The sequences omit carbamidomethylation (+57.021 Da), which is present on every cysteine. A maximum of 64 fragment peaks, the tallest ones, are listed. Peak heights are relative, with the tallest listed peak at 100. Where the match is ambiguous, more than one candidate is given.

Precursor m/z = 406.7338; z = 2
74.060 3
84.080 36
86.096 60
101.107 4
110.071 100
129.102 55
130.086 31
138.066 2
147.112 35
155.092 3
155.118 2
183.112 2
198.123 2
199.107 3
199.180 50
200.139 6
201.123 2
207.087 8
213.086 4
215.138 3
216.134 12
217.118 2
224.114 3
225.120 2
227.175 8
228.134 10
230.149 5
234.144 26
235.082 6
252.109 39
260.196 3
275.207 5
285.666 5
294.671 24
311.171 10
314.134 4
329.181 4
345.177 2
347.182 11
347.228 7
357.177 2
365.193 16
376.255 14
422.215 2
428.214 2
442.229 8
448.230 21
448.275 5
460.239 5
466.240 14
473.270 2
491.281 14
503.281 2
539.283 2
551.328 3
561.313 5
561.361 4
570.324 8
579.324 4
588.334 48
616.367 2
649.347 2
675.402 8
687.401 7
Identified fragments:
74.060,Imm-T
84.080,Imm-K-NH3
86.096,Imm-L/I
101.107,Imm-K
110.071,Imm-H
129.102,y1-H2O
130.086,y1-NH3
147.112,y1
183.112,int(LS-H2O)
200.139,int(NI-CO)
201.123,int(LS)
215.138,int(IT)
216.134,y2-H2O
217.118,y2-NH3
224.114,a2
228.134,int(NI)
234.144,y2
235.082,b2-NH3
252.109,b2
311.171,int(NIT-H2O)
329.181,int(NIT)
347.182,b3-H2O
347.228,y3
365.193,b3
448.230,b4-H2O
448.275,y4
466.240,b4
551.328,a5
561.313,b5-H2O
561.361,y5
579.324,b5
675.402,y6
Ranked matches:
#1 HNITLSK (confidence 0.99)
Calculated monoisotopic mass: 811.4552 Da
Precursor error: -2.6 ppm

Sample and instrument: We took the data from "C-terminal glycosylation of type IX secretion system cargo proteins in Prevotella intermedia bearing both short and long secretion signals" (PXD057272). The analysed material came from Prevotella intermedia ATCC 25611 = DSM 20706. Conditions of this sample: strain: ATCC 25611; medium: brain-heart infusion and tryptic soy broth with hemin, vitamin K and cysteine; time: 24 h growth. Protease for the digest: trypsin. Tandem mass spectra were obtained on Orbitrap Fusion Lumos by means of HCD fragmentation.